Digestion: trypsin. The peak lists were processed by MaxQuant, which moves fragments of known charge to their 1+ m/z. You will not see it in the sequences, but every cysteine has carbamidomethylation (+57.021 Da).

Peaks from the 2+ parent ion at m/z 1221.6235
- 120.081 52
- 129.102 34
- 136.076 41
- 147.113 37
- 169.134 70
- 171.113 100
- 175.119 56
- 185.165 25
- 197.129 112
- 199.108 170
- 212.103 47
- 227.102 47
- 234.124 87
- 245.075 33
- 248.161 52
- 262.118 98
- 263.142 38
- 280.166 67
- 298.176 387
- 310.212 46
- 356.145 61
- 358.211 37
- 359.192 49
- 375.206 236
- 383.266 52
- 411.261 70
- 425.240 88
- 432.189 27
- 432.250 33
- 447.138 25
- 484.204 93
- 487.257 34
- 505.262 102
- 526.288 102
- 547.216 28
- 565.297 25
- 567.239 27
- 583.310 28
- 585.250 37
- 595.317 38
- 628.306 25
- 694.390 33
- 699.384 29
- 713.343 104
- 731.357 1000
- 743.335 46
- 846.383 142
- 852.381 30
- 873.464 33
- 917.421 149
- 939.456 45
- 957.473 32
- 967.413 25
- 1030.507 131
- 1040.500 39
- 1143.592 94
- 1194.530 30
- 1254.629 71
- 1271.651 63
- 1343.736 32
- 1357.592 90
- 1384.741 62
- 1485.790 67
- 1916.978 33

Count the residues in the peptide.
Residues: 22.

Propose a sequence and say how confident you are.
TPVIDGPNYTIQLLADPEEQTK
Match confidence: firm

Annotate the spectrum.
y1-H2O 129.102; immonium Y 136.076; y1 147.113; internal PV-CO 169.134; a2 171.113; internal PV 197.129; b2 199.108; internal PN 212.103; internal PE 227.102; y2 248.161; b3-H2O 280.166; b3 298.176; internal PVI 310.212; internal PEE 356.145; y3-H2O 358.211; y3-NH3 359.192; a4 383.266; b4 411.261; internal PVID 425.240; internal GPNY 432.189; internal PEEQ 484.204; y4-H2O 487.257; y4 505.262; b5 526.288; b6-H2O 565.297; b6 583.310; internal PEEQT 585.250; y6-H2O 713.343; y6 731.357; y7 846.383; y8 917.421; b9-H2O 939.456; b9 957.473; y9 1030.507; b10-H2O 1040.500; y10 1143.592; y11-NH3 1254.629; y11 1271.651; y12 1384.741; y13 1485.790; y17 1916.978

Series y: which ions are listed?
y1, y2, y4, y6, y7, y8, y9, y10, y11, y12, y13 and y17.

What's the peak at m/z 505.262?
At m/z 505.262 the ion is y4, which denotes the last 4 residues (EQTK), charge 1+.

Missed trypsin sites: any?
No, none.

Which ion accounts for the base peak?
mz=731.357; ion=y6; description=the last 6 residues (PEEQTK), charge 1+